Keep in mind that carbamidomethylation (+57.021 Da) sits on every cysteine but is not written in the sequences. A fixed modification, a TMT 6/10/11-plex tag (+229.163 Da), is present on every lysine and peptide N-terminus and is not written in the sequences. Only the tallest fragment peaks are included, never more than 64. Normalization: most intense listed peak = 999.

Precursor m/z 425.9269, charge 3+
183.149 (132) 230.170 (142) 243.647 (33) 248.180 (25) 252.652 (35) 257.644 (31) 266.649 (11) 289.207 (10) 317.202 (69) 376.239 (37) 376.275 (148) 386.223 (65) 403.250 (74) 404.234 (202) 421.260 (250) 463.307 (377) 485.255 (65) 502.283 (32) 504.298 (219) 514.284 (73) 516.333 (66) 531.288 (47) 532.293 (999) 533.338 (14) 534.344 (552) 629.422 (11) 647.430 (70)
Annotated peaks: {"y1": 376.275, "y2": 463.307, "y3": 534.344, "y4": 647.430, "b1": 317.202, "b2": 404.234, "b3": 532.293, "y3-H2O": 516.333, "y4-H2O": 629.422, "b2-H2O": 386.223, "b3-H2O": 514.284, "a1": 289.207, "a2": 376.239, "a3": 504.298, "tag ion": 230.170}
Peptide candidates:
* SSQPLASK: 99%
PTMs: only the fixed ones | Elemental formula: C50[13C]8H100N12[15N]2O17 | Calculated mass: 1274.7600 Da | Error: -0.9 ppm | Explained intensity: 80% | Backbone bonds with an ion: 7 of 7 | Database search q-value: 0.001 | Source protein: High mobility group protein HMG-I/HMG-Y (HMGA1, P17096) | Location: 8-15 | Precursor neutral mass: 1274.759 Da

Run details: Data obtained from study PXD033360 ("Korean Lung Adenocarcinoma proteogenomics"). organism=Homo sapiens. Experimental condition: material: lung tissue; clinical group: never-smoker lung adenocarcinoma without EGFR or ALK alteration; extract: tryptic peptides, high-pH reversed-phase fraction, global proteome; fraction: 1. Protein digestion was performed with trypsin. Note that the data were acquired on Q Exactive with HCD fragmentation.